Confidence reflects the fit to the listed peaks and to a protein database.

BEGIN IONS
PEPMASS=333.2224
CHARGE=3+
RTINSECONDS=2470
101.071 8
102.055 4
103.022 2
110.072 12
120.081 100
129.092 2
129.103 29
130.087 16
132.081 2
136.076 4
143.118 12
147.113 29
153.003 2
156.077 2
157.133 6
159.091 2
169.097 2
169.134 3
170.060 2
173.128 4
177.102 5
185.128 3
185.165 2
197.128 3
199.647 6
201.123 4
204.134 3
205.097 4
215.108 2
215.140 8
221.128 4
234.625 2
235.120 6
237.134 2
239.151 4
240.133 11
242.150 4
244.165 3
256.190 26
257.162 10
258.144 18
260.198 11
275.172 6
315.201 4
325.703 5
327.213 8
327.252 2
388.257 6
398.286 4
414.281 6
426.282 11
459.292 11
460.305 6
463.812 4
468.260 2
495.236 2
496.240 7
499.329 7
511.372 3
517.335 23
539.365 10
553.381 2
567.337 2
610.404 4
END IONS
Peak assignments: immonium Q = 101.07, y1-H2O = 129.10, y1-NH3 = 130.09, a2 = 143.12, y1 = 147.11, y2-H2O = 257.16, y2-NH3 = 258.14, y2 = 275.17, b3 = 327.21, y3 = 388.26, a4 = 398.29, y7++ = 414.28, b4 = 426.28, y4 = 459.29, y8++ = 463.81, precursor++ = 499.33, a5 = 511.37, b5 = 539.37, b6 = 610.40
Likeliest peptide: AVRVLAIQK
ID confidence: very high
PTMs: none; Chemical formula: C45H84N14O11; Bonds covered: 8 of 8; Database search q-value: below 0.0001; Organism: Mus musculus; Neutral mass: 996.645 Da; Residues the ladder does not order: none

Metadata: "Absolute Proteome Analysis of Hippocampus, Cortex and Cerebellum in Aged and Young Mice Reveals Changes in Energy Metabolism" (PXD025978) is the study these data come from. Species sampled: Mus musculus. Recorded for this sample: strain: C57BL/10J; extract: SDS lysate, MED FASP LysC and trypsin digest. The proteins underwent trypsin digestion. MS instrument: Q Exactive HF | fragmentation: HCD.